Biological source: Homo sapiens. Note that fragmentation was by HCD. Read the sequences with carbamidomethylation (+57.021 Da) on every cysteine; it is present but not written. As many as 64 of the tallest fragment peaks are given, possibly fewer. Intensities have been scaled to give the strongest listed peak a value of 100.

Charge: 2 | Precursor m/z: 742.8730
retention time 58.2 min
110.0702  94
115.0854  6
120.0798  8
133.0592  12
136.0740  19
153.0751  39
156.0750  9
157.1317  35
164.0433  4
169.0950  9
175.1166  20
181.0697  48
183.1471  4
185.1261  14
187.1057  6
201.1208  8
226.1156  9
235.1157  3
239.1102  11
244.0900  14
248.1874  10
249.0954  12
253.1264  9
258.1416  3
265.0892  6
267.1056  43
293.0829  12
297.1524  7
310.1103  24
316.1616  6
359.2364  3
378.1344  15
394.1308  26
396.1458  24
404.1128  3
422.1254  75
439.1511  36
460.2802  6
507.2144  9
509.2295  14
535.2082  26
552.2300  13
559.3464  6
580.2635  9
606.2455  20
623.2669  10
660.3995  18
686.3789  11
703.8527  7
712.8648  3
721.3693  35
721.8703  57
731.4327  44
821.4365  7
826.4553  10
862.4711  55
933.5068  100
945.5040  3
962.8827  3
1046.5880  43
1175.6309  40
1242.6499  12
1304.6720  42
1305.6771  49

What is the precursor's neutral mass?
1483.731 Da, found by subtracting 1.00728 from the m/z and multiplying the difference by 2.

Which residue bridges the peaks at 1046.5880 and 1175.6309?
The two peaks differ by 129.0429; this matches glutamate (E), residue mass 129.0426.

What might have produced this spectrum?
{"(+43.01)-HEEIAMATVTALR": "near certain"}

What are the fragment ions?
{"Imm-H": 110.07, "a1": 153.08, "internal-IA-CO": 157.13, "y1": 175.12, "b1": 181.07, "internal-IA": 185.13, "internal-TV": 201.12, "b2": 310.11, "y3": 359.24, "b3": 439.15, "y4": 460.28, "b4": 552.23, "y5": 559.35, "b5": 623.27, "y6": 660.40, "y7": 731.43, "y8": 862.47, "y9": 933.51, "y10": 1046.59, "y11": 1175.63, "y12": 1304.67, "y12 13C": 1305.68}

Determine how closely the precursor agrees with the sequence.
-9.3 ppm, based on a calculated m/z of 742.8799.

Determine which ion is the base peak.
The identity of the m/z 933.5068 peak is y9: the last 9 residues (AMATVTALR), charge 1+.

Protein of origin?
Fructose-bisphosphate aldolase A (ALDOA, P04075), residues 246 to 258.

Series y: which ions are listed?
y1, y3, y4, y5, y6, y7, y8, y9, y10, y11 and y12.